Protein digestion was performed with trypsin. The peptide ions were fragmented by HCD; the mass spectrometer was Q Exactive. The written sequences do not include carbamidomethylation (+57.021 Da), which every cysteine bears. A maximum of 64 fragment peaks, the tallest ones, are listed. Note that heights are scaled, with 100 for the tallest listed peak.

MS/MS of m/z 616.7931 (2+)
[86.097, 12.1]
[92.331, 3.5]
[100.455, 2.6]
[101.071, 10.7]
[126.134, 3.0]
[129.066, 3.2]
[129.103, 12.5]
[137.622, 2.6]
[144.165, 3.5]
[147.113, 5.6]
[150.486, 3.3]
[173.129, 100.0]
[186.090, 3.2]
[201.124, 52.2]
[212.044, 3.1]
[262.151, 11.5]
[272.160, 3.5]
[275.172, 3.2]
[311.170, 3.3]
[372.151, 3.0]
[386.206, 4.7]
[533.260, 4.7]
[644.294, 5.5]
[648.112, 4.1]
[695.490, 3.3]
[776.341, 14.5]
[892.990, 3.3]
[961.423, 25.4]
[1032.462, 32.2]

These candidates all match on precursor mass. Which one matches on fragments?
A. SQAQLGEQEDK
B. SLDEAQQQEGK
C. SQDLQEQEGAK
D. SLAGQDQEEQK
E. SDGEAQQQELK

Answer: D

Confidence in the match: very strong
Annotated peaks: a2 173.129, b2 201.124, y9 1032.462, y8 961.423, y6 776.341, y1-H2O 129.103, imm. L/I 86.097, imm. Q 101.071, y1 147.113, y5-NH3 644.294, y4 533.260, y3-H2O 386.206, b3 272.160, b4-H2O 311.170, internal-AG 129.066, internal-GQ 186.090, y2 275.172, internal-QDQ 372.151